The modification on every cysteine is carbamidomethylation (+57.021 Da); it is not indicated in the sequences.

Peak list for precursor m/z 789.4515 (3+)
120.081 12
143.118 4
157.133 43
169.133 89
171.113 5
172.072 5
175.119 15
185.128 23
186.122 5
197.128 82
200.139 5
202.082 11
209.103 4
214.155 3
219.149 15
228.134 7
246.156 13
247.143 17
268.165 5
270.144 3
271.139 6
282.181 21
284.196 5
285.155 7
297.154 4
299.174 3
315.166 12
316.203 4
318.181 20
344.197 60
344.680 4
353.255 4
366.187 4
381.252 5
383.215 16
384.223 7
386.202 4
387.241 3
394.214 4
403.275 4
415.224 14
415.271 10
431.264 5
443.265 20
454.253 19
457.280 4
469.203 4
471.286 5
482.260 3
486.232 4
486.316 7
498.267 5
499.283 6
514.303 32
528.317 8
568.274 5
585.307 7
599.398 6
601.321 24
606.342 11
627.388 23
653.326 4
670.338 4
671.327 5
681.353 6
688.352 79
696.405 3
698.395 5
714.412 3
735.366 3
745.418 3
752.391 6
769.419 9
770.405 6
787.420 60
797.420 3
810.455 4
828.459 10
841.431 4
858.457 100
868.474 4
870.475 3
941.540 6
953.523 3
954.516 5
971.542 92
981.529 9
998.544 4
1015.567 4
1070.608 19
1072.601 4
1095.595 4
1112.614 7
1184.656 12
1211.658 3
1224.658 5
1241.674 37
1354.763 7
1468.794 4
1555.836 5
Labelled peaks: imm(F) = 120.081 | int. VA-CO = 143.118 | a2 = 157.133 | int. PV-CO = 169.133 | int. VA = 171.113 | int. GN = 172.072 | y1 = 175.119 | b2 = 185.128 | int. PV = 197.128 | int. NL-CO = 200.139 | int. SN = 202.082 | int. AH = 209.103 | int. VF-CO = 219.149 | int. NL = 228.134 | y2 = 246.156 | int. VF = 247.143 | int. GNV = 271.139 | b3 = 282.181 | int. VAL = 284.196 | int. NLG = 285.155 | int. LSN-H2O = 297.154 | int. LSN = 315.166 | int. FVA = 318.181 | int. PVF = 344.197 | y6^2+ = 344.680 | a4 = 353.255 | y3-NH3 = 366.187 | b4 = 381.252 | y3 = 383.215 | int. LGNV = 384.223 | int. ALSN = 386.202 | y7^2+ = 394.214 | int. FVAL = 431.264 | int. PVFV = 443.265 | y4 = 454.253 | int. LPVF = 457.280 | int. PVFVA = 514.303 | b5 = 528.317 | y5 = 601.321 | b6 = 627.388 | y6-H2O = 670.338 | y6-NH3 = 671.327 | y6 = 688.352 | y7 = 787.420 | y8-NH3 = 841.431 | y8 = 858.457 | y17^2+ = 870.475 | y9-H2O = 953.523 | y9-NH3 = 954.516 | y9 = 971.542 | y10 = 1070.608 | y11 = 1184.656 | y12-NH3 = 1224.658 | y12 = 1241.674 | y13 = 1354.763 | y14 = 1468.794 | y15 = 1555.836
Peptide call: ALPVFVALSNLGNVLAVSFAHAR [99%]
Mods: none
Chemical formula: C110H176N30O28
Calculated monoisotopic mass: 2365.3270 Da
Precursor error: +2.4 ppm
Explained intensity: 83%
From protein: Methionine permease (NCU04942, Q7S3S5)
Position in protein: 330-352
Organism: Neurospora crassa
Neutral mass: 2365.333 Da
Residues the ladder does not order: A1-L2, A7-L8

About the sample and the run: Origin (species): Neurospora crassa. Sample details: strain: FGSC 2489; genotype: wild type; medium: Vogel's salts, pre-grown on 2% sucrose; treatment: glucomannodextrins; dose: 2 mM; time: 2 minute. The proteins were cleaved with trypsin. Recorded on Q Exactive.